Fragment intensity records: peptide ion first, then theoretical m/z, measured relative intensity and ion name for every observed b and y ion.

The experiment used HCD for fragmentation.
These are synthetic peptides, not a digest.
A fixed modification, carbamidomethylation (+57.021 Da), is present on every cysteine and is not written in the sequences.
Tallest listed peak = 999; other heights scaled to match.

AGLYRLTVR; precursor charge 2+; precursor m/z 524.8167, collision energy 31
129.066	40	b2
175.119	999	y1
242.150	220	b3
274.187	80	y2
375.235	130	y3
404.245	110	y6 2+
405.213	20	b4
460.787	60	y7 2+
488.319	350	y4
561.314	150	b5
674.398	90	b6
775.446	290	b7
807.484	20	y6
874.515	579	b8

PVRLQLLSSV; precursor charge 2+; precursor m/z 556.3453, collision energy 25
118.086	120	y1
197.128	40	b2
205.118	539	y2
292.150	390	y3
354.232	250	b6 2+
405.234	90	y4
410.774	509	b7 2+
454.290	569	b8 2+
466.314	60	b4
497.806	370	b9 2+
518.318	60	y5
594.372	190	b5
707.456	420	b6
820.540	999	b7
907.572	659	b8
915.562	80	y8
994.604	160	b9

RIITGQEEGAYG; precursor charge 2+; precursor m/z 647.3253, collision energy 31
239.103	539	y2
270.192	30	b2
310.140	10	y3
335.206	20	b6 2+
383.277	170	b3
399.727	70	b7 2+
464.248	80	b8 2+
484.324	100	b4
492.759	120	b9 2+
528.278	10	b10 2+
541.346	40	b5
669.404	250	b6
798.447	210	b7
927.489	150	b8
984.511	390	b9
1055.548	999	b10

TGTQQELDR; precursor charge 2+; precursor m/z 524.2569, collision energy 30
159.076	260	b2
175.119	250	y1
260.124	140	b3
290.146	210	y2
388.183	50	b4
394.698	150	y6 2+
403.230	260	y3
445.222	180	y7 2+
473.733	20	y8 2+
516.241	90	b5
532.273	529	y4
660.331	999	y5
788.390	460	y6
889.437	230	y7
946.459	150	y8

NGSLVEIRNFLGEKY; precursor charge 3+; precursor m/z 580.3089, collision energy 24
172.072	300	b2
182.081	90	y1
259.104	160	b3
305.166	10	y5 2+
310.176	50	y2
372.188	60	b4
471.256	30	b5
496.240	150	y4
513.772	110	y8 2+
565.801	20	b10 2+
570.314	300	y9 2+
600.299	10	b6
609.324	80	y5
634.835	739	y10 2+
684.370	999	y11 2+
740.912	749	y12 2+
779.423	20	b14 2+
784.428	559	y13 2+
812.938	450	y14 2+
870.436	20	y7

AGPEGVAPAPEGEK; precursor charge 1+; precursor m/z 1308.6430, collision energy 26
511.251	60	b6
559.272	290	y5
582.288	110	b7
630.309	20	y6
679.341	40	b8
727.362	999	y7
750.378	250	b9
798.399	440	y8
897.468	40	y9
954.489	160	y10
976.473	120	b11
1033.495	20	b12
1162.537	110	b13
1180.584	150	y12
1237.606	20	y13

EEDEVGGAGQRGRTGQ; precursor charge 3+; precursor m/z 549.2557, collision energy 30
259.092	36	b2
374.119	48	b3
430.228	24	y8 2+
465.747	24	y9 2+
494.258	84	y10 2+
522.768	999	y11 2+
572.302	397	y12 2+
636.824	397	y13 2+
694.337	409	y14 2+
758.859	84	y15 2+

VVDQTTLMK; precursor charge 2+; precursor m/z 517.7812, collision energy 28
147.113	70	y1
199.144	210	b2
278.153	50	y2
314.171	30	b3
391.237	40	y3
468.247	20	y8 2+
492.285	50	y4
593.333	90	y5
721.391	110	y6
836.418	999	y7
935.487	220	y8

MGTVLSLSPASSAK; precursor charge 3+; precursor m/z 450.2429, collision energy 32
147.113	170	y1
189.069	40	b2
218.150	50	y2
280.656	829	y6 2+
290.117	70	b3
305.182	30	y3
324.172	100	y7 2+
389.185	80	b4
392.214	100	y4
463.251	220	y5
502.269	60	b5
560.304	999	y6
589.301	100	b6
647.336	280	y7
702.385	20	b7
760.420	20	y8
847.452	40	y9

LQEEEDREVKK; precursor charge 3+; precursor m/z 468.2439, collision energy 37
147.113	999	y1
242.150	350	b2
275.208	380	y2
330.214	90	y5 2+
371.193	30	b3
374.276	110	y3
387.727	120	y6 2+
452.248	130	y7 2+
503.319	20	y4
516.770	220	y8 2+
581.291	519	y9 2+
628.810	50	b10 2+
645.320	190	y10 2+
659.420	170	y5
774.447	120	y6
903.489	180	y7
1032.532	190	y8
1128.517	70	b9
1161.575	70	y9

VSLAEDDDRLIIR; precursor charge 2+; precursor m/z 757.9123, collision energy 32
175.119	999	y1
187.108	160	b2
288.203	140	y2
300.192	100	b3
371.229	80	b4
393.253	669	y6 2+
401.287	110	y3
450.767	769	y7 2+
500.271	30	b5
508.280	320	y8 2+
514.371	140	y4
557.772	50	b10 2+
572.801	30	y9 2+
608.320	120	y10 2+
615.298	40	b6
664.862	280	y11 2+
670.472	370	y5
708.378	180	y12 2+
730.325	30	b7
785.499	120	y6
845.352	80	b8
900.526	50	y7
1114.537	70	b10
1215.633	60	y10
1227.622	220	b11
1340.706	310	b12